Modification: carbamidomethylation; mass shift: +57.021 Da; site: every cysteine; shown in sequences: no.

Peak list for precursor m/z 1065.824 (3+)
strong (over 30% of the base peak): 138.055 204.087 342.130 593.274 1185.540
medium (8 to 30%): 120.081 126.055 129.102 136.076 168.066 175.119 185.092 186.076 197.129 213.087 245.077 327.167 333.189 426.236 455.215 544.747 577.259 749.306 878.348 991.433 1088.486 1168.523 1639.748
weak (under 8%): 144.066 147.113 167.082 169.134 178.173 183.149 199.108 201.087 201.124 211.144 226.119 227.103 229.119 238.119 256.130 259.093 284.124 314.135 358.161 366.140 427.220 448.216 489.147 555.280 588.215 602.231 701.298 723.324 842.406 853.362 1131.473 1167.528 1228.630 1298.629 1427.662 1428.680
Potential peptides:
- IDEDEVTAEEPSAAVPDEIPPLEGDEDASR, very strong
PTMs: none; Chemical formula: C133H207N33O58; Share of listed intensity explained: 67%; Cleavages seen: 17 of 29; Observed mass: 3194.450 Da; Stretches of unproven order: I1-D2, D4-E5, T7-E10, P11-V15, P16-D17, G24-D25, A28-S29
Ions assigned: 167.082 = internal-PS-H2O | 169.134 = internal-VP-CO | 175.119 = y1 | 183.149 = internal-IP-CO | 185.092 = internal-PS | 197.129 = internal-VP | 199.108 = internal-EP-CO | 201.087 = internal-AE | 201.124 = a2 | 211.144 = internal-IP | 213.087 = internal-PD | 227.103 = internal-EP | 229.119 = b2 | 238.119 = internal-PSA-H2O | 245.077 = internal-DE | 256.130 = internal-PSA | 259.093 = internal-EE | 314.135 = internal-EPS | 327.167 = internal-PSAA | 333.189 = y3 | 342.130 = internal-PDE | 358.161 = b3 | 426.236 = internal-PSAAV | 448.216 = y4 | 455.215 = internal-PDEI | 489.147 = internal-DEDE | 544.747 = y10++ | 577.259 = y5 | 593.274 = y11++ | 602.231 = b5 | 701.298 = b6 | 749.306 = y7 | 878.348 = y8 | 991.433 = y9 | 1088.486 = y10 | 1131.473 = b10 | 1167.528 = y11-H2O | 1168.523 = y11-NH3 | 1185.540 = y11 | 1298.629 = y12 | 1427.662 = y13 | 1639.748 = y15

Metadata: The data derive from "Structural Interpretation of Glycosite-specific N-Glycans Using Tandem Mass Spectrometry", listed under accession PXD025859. Recorded for this sample: organism: Mus musculus; material: brain; treatment: sialidase. Proteins were proteolysed with trypsin. Spectra were acquired by HCD fragmentation; the instrument was Orbitrap Fusion Lumos.